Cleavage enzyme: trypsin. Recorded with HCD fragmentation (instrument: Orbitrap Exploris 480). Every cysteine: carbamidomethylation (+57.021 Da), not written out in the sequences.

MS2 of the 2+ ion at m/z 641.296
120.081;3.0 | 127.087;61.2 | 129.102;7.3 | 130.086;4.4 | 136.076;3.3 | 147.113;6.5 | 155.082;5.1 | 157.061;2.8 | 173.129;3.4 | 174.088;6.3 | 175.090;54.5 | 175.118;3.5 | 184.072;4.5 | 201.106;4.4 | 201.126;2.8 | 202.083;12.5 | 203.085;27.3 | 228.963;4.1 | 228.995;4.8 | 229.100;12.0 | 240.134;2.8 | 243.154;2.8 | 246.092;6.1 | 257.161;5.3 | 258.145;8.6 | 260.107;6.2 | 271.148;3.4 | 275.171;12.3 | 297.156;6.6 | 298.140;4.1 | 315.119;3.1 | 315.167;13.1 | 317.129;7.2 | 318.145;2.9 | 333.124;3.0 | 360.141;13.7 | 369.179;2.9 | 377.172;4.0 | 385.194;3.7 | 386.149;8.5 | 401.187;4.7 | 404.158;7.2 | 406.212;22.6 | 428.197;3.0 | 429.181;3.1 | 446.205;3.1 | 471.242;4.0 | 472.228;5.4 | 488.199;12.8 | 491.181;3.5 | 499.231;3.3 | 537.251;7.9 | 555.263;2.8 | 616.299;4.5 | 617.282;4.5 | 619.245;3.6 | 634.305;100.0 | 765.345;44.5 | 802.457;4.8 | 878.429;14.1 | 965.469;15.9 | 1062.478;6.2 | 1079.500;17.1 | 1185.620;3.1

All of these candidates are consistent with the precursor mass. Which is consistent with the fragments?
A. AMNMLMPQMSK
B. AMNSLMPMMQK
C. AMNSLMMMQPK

Select B (AMNSLMPMMQK).

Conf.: 0.99
Fragment ions: 634.305 (y5), 175.090 (a2), 765.345 (y6), 203.085 (b2), 406.212 (y3), 1079.500 (y9), 965.469 (y8), 878.429 (y7), 360.141 (int MPM), 315.167 (int NSL), 488.199 (int PMMQ), 202.083 (int NS), 275.171 (y2), 229.100 (int MP), 258.145 (y2-NH3), 386.149 (b4-H2O), 537.251 (y4), 129.102 (y1-H2O), 317.129 (b3), 404.158 (b4), 297.156 (int NSL-H2O), 147.113 (y1), 174.088 (int NS-CO), 1062.478 (y9-NH3), 260.107 (int MQ), 246.092 (int MN), 257.161 (y2-H2O), 184.072 (int NS-H2O), 617.282 (y5-NH3), 201.106 (int MP-CO), 130.086 (y1-NH3), 491.181 (int MPMM), 499.231 (b5-H2O), 446.205 (int MNSL), 333.124 (int MNS)